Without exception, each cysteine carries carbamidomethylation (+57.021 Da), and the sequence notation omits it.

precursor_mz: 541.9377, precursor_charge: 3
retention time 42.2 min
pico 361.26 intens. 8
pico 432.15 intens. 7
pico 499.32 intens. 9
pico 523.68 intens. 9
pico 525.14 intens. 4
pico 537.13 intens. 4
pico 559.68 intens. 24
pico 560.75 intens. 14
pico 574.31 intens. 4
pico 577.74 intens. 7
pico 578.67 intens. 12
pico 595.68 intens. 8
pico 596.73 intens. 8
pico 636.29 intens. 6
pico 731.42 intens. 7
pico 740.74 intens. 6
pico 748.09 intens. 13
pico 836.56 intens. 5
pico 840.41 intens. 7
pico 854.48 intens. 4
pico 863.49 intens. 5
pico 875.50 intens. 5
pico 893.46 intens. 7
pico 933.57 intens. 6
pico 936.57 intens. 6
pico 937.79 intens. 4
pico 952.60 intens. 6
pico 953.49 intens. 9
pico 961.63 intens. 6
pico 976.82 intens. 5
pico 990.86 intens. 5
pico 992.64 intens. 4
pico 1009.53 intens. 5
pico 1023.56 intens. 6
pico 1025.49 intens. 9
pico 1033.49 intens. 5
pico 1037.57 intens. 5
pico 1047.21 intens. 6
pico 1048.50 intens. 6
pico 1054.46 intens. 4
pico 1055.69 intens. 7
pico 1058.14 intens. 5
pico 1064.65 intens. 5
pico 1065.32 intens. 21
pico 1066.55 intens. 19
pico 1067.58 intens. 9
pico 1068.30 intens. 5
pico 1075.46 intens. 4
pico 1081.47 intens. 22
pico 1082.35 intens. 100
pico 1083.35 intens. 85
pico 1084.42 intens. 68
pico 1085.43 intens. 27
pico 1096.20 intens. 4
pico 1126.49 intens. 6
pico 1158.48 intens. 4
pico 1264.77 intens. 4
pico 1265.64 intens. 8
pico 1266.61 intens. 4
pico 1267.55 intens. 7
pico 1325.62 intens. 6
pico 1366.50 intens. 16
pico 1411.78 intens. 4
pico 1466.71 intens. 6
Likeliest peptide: QNTAYHEAGHAIVGR (90%)
Error: -0.0 ppm
Explained intensity: 6%
Bond coverage: 5 of 14
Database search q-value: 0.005
Observed mass: 1622.791 Da
Stretches of unproven order: Q1-T3, Y5-H6, E7-H10, A11-G14
What each peak is: c3 = 361.26, c4 = 432.15, z5 = 499.32, z9 = 893.46, c10 = 1126.49, z12 = 1264.77, c14 = 1466.71

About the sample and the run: Protein digestion was performed with trypsin. Instrument: LTQ Orbitrap Velos (fragmentation by ETD). Low-resolution MS/MS; allow 0.5 m/z on fragment masses.